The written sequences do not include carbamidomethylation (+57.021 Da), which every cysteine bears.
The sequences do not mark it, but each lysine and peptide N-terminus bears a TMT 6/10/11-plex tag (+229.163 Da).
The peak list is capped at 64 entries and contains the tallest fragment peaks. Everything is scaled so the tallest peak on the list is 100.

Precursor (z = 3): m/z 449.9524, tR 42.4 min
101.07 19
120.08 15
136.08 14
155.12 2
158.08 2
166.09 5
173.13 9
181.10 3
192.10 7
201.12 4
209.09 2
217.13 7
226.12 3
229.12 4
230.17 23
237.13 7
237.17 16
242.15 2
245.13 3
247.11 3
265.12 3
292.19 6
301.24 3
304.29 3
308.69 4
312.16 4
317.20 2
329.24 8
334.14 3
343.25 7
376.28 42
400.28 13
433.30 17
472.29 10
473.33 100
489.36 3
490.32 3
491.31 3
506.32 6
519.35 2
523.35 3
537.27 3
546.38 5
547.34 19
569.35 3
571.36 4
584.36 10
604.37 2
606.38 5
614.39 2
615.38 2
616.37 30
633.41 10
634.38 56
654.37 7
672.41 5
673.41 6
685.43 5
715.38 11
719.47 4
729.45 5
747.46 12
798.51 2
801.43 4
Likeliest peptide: VAFSLQPK
Probability: 99%
Not ruled out: none close
Calculated monoisotopic mass: 1346.8328 Da; Precursor error: +1.9 ppm; Matched intensity: 66%; Bonds covered: 7 of 7; Residues the ladder does not order: none
Annotation: {"376.28": "y1", "473.33": "y2", "237.17": "y2++", "329.24": "b1", "400.28": "b2", "547.34": "b3", "634.38": "b4", "747.46": "b5", "584.36": "y3-NH3", "616.37": "b4-H2O", "729.45": "b5-H2O", "301.24": "a1", "519.35": "a3", "606.38": "a4", "719.47": "a5", "173.13": "int(SL-CO)", "201.12": "int(SL)", "226.12": "int(QP)", "242.15": "int(LQ)", "101.07": "imm Q", "120.08": "imm F", "230.17": "tag ion"}

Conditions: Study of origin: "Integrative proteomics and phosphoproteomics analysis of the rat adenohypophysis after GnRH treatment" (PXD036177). The material is from Rattus norvegicus. The sample: material: adenohypophysis; multiplexed conditions: negative control and GnRH (gonadorelin) treated. The proteins were cleaved with trypsin. MS/MS on Q Exactive HF, fragmentation by HCD.